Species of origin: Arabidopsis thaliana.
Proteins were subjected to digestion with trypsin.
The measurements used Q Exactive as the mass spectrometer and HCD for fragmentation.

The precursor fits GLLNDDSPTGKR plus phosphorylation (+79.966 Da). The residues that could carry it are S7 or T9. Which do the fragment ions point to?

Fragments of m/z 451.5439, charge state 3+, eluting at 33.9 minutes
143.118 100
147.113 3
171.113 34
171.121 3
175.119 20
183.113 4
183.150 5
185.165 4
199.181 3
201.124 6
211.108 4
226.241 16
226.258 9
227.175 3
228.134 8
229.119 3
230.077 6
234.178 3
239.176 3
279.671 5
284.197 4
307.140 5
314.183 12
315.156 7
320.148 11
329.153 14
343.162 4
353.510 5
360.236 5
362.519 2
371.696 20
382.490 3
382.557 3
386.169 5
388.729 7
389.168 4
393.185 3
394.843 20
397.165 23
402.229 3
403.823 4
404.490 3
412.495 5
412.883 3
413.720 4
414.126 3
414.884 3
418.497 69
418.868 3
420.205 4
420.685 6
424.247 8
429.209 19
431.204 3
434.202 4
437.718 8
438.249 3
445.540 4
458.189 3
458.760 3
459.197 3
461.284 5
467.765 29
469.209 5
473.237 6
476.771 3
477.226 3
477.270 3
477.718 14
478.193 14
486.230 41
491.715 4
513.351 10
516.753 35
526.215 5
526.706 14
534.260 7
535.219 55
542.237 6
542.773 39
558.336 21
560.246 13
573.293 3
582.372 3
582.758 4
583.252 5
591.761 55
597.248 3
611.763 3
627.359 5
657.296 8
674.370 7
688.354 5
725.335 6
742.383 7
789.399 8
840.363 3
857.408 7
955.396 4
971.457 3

Judged by y5++ at 279.671, y4 at 461.284 and y5 at 558.336, the fit is to S7 and not to T9. Site: S7. Peptide: GLLNDDS(ph)PTGKR.

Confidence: 99%
Labelled peaks: {"a2": 143.118, "y9++": 535.219, "y10++": 591.761, "y9-H3PO4++": 486.230, "y10-H3PO4++": 542.773, "b2": 171.113, "y5": 558.336, "y1": 175.119, "y7-H3PO4++": 371.696, "y10+++": 394.843, "y8-H3PO4++": 429.209, "y8++": 478.193, "y9-NH3++": 526.706, "y6-H3PO4++": 314.183, "LN internal": 228.134, "y8-H3PO4": 857.408, "y7-H3PO4": 742.383, "y7++": 420.685, "y6": 725.335, "ND internal": 230.077, "y10-NH3++": 583.252, "y3": 360.236, "y9-H2O++": 526.215, "y4": 461.284, "y6-H3PO4": 627.359, "y5++": 279.671, "b3": 284.197, "LND internal": 343.162, "y8": 955.396, "y10-H2O++": 582.758, "parent-H2O+++": 445.540, "y7": 840.363, "LL-CO internal": 199.181, "LNDD internal": 458.189, "LL internal": 227.175, "y9-H3PO4": 971.457}